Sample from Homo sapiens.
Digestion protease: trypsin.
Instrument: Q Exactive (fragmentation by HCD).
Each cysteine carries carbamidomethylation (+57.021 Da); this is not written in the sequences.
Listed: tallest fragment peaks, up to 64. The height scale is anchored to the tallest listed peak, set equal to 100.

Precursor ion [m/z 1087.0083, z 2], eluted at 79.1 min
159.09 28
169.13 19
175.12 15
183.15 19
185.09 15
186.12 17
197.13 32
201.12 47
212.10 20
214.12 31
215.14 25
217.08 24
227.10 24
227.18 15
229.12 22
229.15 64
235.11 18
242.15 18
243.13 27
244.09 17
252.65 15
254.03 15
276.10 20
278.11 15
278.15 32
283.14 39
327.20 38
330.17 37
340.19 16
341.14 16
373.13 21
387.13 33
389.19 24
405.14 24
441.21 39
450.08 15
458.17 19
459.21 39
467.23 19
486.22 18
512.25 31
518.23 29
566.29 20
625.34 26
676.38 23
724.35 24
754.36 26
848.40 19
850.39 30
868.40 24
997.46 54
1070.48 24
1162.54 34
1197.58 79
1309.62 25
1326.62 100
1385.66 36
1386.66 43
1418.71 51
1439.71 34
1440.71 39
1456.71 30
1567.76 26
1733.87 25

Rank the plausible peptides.
TDLEM[Oxidation]QIESLNEELAYMK
Confidence: 99%

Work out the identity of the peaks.
y2 (278.15), y3 (441.21), y4 (512.25), y5 (625.34), y8 (997.46), y10 (1197.58), y11 (1326.62), y12 (1439.71), y13 (1567.76), b2 (217.08), b3 (330.17), b4 (459.21), internal NEE (373.13), internal EM[Oxidation]Q-H2O (387.13), internal M[Oxidation]QI (389.19), internal EM[Oxidation]Q (405.14), internal LEM[Oxidation]Q (518.23), y12 13C (1440.71)

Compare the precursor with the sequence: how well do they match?
Theoretical m/z = 1087.0056, thus error = +2.5 ppm.

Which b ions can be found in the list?
b2, b3 and b4.

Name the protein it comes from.
Keratin, type I cytoskeletal 12 (KRT12, Q99456), residues 247 to 264; the same sequence is also encoded elsewhere (other genes: 1).

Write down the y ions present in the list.
y2, y3, y4, y5, y8, y10, y11, y12 and y13.